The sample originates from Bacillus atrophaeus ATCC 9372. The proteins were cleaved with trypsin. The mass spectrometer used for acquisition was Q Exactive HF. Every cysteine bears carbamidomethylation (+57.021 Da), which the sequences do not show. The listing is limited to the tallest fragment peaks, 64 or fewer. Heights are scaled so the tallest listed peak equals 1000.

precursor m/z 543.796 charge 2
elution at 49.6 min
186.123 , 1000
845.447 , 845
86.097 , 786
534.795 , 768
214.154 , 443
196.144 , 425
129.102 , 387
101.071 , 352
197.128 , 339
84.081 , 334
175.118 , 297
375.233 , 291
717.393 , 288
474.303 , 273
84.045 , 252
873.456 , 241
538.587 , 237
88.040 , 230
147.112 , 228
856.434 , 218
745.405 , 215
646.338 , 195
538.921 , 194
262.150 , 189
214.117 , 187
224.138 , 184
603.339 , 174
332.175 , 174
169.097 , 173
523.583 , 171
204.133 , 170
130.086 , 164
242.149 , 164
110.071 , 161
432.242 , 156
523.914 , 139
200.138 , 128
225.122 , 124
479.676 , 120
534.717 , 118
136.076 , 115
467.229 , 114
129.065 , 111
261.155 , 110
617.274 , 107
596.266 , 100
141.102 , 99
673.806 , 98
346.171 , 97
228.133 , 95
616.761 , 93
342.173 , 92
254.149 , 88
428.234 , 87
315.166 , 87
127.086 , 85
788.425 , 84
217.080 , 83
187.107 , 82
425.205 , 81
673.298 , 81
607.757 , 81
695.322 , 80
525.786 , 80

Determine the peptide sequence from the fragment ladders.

At charge 2+, a precursor m/z of 543.796 gives a neutral mass of 1085.577 Da.

Beginning at water plus a proton (19.018), read the y ions from the C-terminus:
y1 175.118: +156.100 = R
y2 262.150: +87.032 = S
y3 375.233: +113.083 = L/I
y4 474.303: +99.070 = V
y5 603.339: +129.036 = E
y6 717.393: +114.054 = N
y7 788.425: +71.032 = A
y8 845.447: +57.022 = G
Delta mass, final y ion to intact peptide (MH+): 241.14 = possibly L/I + Q (order not shown)

From these steps alone: <gap 241.14>GANEVLSR. L is written for L/I.

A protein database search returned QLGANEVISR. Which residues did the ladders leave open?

241.14 = QL (calculated 241.143)
Calculated mass 1085.583 Da; observed 1085.577 Da.

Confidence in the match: 90%
Annotated peaks: 175.118 y1 +R, 262.150 y2 +S, 375.233 y3 +I, 474.303 y4 +V, 603.339 y5 +E, 717.393 y6 +N, 788.425 y7 +A, 845.447 y8 +G, 242.149 b2 +QL, 224.138 b2-H2O, 225.122 b2-NH3, 467.229 b5-NH3, 596.266 b6-NH3, 695.322 b7-NH3, 101.071 a1, 214.154 a2, 534.795 prec-H2O^2, 129.065 int(GA), 84.045 imm(E-H2O), 86.097 imm(L/I)